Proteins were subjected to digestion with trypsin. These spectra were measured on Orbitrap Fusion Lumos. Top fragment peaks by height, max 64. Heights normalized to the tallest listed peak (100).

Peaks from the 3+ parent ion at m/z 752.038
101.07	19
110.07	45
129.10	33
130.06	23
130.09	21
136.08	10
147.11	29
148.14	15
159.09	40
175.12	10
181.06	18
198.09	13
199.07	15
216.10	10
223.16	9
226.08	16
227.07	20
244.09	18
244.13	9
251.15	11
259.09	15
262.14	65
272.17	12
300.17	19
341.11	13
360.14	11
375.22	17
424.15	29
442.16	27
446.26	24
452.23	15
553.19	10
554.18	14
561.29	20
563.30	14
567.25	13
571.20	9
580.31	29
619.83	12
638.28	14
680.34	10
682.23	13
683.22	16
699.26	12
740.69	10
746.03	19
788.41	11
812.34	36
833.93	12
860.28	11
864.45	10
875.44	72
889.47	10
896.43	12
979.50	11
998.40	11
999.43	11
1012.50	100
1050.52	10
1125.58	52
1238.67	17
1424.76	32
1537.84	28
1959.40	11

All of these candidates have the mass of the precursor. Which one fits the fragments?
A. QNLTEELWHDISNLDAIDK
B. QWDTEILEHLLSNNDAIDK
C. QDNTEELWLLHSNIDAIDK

It's C: QDNTEELWLLHSNIDAIDK. Counting the matched b and y ions gives 7 for A, 5 for B and 16 for C.

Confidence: 99%
Identified fragments: 1012.50: y9; 875.44: y8; 262.14: y2; 1125.58: y10; 110.07: Imm-H; 159.09: Imm-W; 812.34: b7-H2O; 129.10: y1-H2O; 1424.76: y12; 147.11: y1; 1537.84: y13; 442.16: b4-NH3; 446.26: y4; 130.09: y1-NH3; 227.07: b2-NH3; 561.29: y5; 101.07: a1; 300.17: int(LW); 746.03: parent-H2O^3; 244.09: b2; 375.22: y3; 1238.67: y11; 226.08: b2-H2O; 259.09: int(EE); 452.23: int(LHSN); 563.30: y10^2; 341.11: b3-NH3; 833.93: y14^2; 699.26: b6-H2O; 619.83: y11^2; 272.17: int(LW-CO); 788.41: y7; 251.15: int(LH); 360.14: int(TEE); 998.40: b8-H2O; 216.10: a2; 889.47: y15-H2O^2; 244.13: y2-H2O; 571.20: b5-NH3; 223.16: int(LH-CO)